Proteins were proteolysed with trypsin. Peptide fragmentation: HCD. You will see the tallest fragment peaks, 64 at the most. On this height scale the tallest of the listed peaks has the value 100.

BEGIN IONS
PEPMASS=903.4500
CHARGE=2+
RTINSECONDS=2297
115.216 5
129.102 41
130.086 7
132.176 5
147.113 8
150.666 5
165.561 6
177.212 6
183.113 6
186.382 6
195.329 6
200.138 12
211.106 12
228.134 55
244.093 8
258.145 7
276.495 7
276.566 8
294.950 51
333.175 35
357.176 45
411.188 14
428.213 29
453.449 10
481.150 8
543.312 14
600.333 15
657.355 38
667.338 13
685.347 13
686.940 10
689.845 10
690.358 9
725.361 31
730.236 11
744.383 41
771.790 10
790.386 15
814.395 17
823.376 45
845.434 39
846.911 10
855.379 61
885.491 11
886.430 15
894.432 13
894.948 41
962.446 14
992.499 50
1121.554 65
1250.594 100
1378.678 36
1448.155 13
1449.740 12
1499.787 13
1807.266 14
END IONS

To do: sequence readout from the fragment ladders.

The 2+ precursor ion, m/z 903.4500, has neutral mass 1804.885 Da.

From the C-terminus, the y series, with water plus one proton (19.018) as its origin:
y1 147.113: +128.095 = K
y 333.175: +186.062 = tentatively W, or A + D, or E + G, order unknown
y 543.312: +210.137 = tentatively L/I + P, order unknown
y 600.333: +57.021 = G
y 657.355: +57.022 = G
y 744.383: +87.028 = S
y 845.434: +101.051 = T
y 992.499: +147.065 = F
y 1121.554: +129.055 = E
y 1250.594: +129.040 = E
y 1378.678: +128.084 = K
From: last y ion; to: whole peptide (MH+); difference: 427.21 = a gap of unknown composition

b ladder from the N-terminus, baseline proton = 1.007:
b2 228.134: +227.127 = tentatively A + R, or L/I + N, or Q + V, order unknown
b3 357.176: +129.042 = E
b4 428.213: +71.037 = A
b6 685.347: +257.134 = tentatively A + W, or E + K, or R + T, order unknown
b7 814.395: +129.048 = E

That gives [gap 227.127]EAKEEFTSGG[gap 210.137][gap 186.062]K; these steps do not settle the rest.

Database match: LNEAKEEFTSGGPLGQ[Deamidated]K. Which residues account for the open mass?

LN weighs 227.127, for the gap of 227.127.
PL weighs 210.137, for the gap of 210.137.
GQ[Deamidated] weighs 186.064, for the gap of 186.062.
Its calculated mass is 1804.884 Da, and the precursor gives 1804.885.

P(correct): 99%
Ions assigned:
y1-H2O: 129.102
y1-NH3: 130.086
y1: 147.113
a2: 200.138
b2-NH3: 211.106
b2: 228.134
internal-NE: 244.093
y2-H2O: 258.145
y3: 333.175
b3: 357.176
b4-NH3: 411.188
b4: 428.213
y5: 543.312
y6: 600.333
y7: 657.355
b6-H2O: 667.338
b6: 685.347
y13²⁺: 689.845
y14²⁺: 725.361
y8: 744.383
b7: 814.395
y9: 845.434
y16²⁺: 846.911
precursor-H2O²⁺: 894.432
y10: 992.499
y11: 1121.554
y12: 1250.594
y13: 1378.678